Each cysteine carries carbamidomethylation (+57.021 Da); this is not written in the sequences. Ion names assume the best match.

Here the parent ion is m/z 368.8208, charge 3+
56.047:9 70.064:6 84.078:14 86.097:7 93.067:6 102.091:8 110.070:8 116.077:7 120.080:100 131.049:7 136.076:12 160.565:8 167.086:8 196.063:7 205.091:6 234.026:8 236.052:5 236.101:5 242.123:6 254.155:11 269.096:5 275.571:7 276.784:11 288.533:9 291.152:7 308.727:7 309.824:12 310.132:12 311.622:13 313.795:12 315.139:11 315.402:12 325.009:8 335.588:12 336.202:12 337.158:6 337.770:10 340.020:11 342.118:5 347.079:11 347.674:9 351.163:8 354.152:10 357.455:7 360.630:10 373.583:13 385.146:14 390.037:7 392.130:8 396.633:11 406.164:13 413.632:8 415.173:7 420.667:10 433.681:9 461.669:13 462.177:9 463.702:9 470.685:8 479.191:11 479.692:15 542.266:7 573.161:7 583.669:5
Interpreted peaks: -
Best match: unidentified
Measured neutral mass: 1103.441 Da

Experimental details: Species of origin: Haloferax mediterranei ATCC 33500. Conditions of this sample: strain: R-4 (ATCC 33500); material: membrane fraction (detergent micelles); genotype: wild type; treatment: anaerobic with 50 mM nitrate (denitrifying); time: 6 days anaerobic incubation; medium: 20% salt water with 0.5% yeast extract; extract: Triton X-100 solubilised membrane proteins; method: reversed-phase peptide LC, positive ESI QTOF, Auto MS/MS. Digestion was done with trypsin. Peptides were fragmented with CID.